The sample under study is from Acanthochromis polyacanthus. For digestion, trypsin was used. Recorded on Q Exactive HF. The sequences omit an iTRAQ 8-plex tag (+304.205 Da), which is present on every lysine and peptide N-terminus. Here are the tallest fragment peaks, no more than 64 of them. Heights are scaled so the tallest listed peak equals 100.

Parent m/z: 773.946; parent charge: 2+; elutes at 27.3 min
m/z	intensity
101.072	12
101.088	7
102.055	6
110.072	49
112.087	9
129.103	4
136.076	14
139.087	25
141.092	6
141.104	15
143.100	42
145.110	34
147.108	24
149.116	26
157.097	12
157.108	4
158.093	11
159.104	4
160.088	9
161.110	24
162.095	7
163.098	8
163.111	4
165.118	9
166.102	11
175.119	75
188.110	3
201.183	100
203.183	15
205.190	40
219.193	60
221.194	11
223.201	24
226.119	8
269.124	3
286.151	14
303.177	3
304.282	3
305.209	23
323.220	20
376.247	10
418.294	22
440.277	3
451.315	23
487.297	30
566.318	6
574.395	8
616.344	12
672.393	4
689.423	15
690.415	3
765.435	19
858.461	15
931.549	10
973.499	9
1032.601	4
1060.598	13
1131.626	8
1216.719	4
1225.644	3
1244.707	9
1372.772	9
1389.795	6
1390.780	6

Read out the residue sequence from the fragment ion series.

In neutral form, the 2+ precursor at m/z 773.946 has a mass of 1545.877 Da.

The y series goes from the C-terminus, and its starting value is water plus a proton (19.018):
y1 175.119: +156.101 = R
y2 303.177: +128.058 = Q
y4 487.297: +184.120 = a gap that could be A + L/I
y5 616.344: +129.047 = E
y7 858.461: +242.117 = a gap that could be E + L/I, or N + Q
y8 973.499: +115.038 = D
Last y ion to whole peptide (MH+): 573.39 = a gap that could be L/I + R, after taking off the terminal +304.21

The b-ion series, read from the N-terminus, with a start of 1.007 (one proton):
b1 418.294: +417.287 = L/I with the terminal +304.21
b2 574.395: +156.101 = R
b3 689.423: +115.028 = D
b5 931.549: +242.126 = a gap that could be E + L/I
b6 1060.598: +129.049 = E
b7 1131.626: +71.028 = A
b8 1244.707: +113.081 = L/I
b9 1372.772: +128.065 = Q
Spacing between the final b ion and MH+ minus water: 156.10 = R

Partial sequence: LRD(242.126 Da)EALQR. Mass does not tell L from I, so L stands for either.

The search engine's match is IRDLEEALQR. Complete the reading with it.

Gap 242.126 -> LE (242.127)
Total: 1545.878 Da calculated, 1545.877 Da from the precursor.

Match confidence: 99%
Ion assignments:
| m/z | ion |
|---|---|
| 175.119 | y1 |
| 487.297 | y4 |
| 305.209 | tag ion |
| 418.294 | b1 |
| 765.435 | prec-17^2+ |
| 689.423 | b3 |
| 858.461 | y7 |
| 286.151 | y2-17 |
| 1060.598 | b6 |
| 101.072 | immonium Q |
| 616.344 | y5 |
| 158.093 | y1-17 |
| 931.549 | b5 |
| 1244.707 | b8 |
| 973.499 | y8 |
| 112.087 | immonium R-17 |
| 1372.772 | b9 |
| 1131.626 | b7 |
| 574.395 | b2 |
| 566.318 | b7^2+ |
| 102.055 | immonium E |
| 672.393 | b3-17 |
| 1216.719 | a8 |
| 1032.601 | a6 |
| 157.108 | y1-18 |
| 303.177 | y2 |